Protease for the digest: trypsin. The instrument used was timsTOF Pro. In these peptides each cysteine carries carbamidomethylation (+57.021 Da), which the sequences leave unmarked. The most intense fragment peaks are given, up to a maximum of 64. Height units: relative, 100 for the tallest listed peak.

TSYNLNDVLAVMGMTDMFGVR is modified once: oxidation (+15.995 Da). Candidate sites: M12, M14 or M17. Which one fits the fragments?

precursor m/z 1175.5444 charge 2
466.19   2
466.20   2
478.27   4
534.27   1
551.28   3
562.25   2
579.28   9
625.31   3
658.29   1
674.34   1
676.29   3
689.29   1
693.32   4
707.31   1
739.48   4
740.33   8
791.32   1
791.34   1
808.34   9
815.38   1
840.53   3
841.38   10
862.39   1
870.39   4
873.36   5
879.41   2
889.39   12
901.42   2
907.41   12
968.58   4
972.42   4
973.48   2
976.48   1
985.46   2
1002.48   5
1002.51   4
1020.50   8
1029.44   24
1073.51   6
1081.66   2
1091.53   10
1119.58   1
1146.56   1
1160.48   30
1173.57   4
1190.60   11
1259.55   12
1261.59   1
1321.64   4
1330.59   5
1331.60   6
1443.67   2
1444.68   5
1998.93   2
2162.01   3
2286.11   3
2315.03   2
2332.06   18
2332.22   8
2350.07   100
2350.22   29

There is a fit between y5+ at 625.31, y6+ at 740.33 and y7+ at 841.38 and M17, and none between y5+ at 625.31, y6+ at 740.33 and y7+ at 841.38 and M14. Agreement with y6+ at 740.33, y7+ at 841.38 and y9+ at 1029.44 is found for M17 but not for M12. It is on M17, making the peptide TSYNLNDVLAVMGMTDM(+15.99)FGVR.

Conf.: 0.99
Fragment assignments: 466.19 = b4+; 478.27 = y4+; 551.28 = a5+; 562.25 = b5-NH3+; 579.28 = b5+; 625.31 = y5+; 676.29 = b6-NH3+; 693.32 = b6+; 740.33 = y6+; 791.32 = b7-NH3+; 808.34 = b7+; 841.38 = y7+; 879.41 = a8+; 889.39 = b8-H2O+; 907.41 = b8+; 972.42 = y8+; 1002.48 = b9-H2O+; 1020.50 = b9+; 1029.44 = y9+; 1073.51 = b10-H2O+; 1091.53 = b10+; 1160.48 = y10+; 1173.57 = b11-NH3+; 1190.60 = b11+; 1259.55 = y11+; 1321.64 = b12+; 1330.59 = y12+; 1331.60 = y12+ isotope; 1443.67 = y13+; 1998.93 = y18+; 2162.01 = y19+; 2350.07 = p+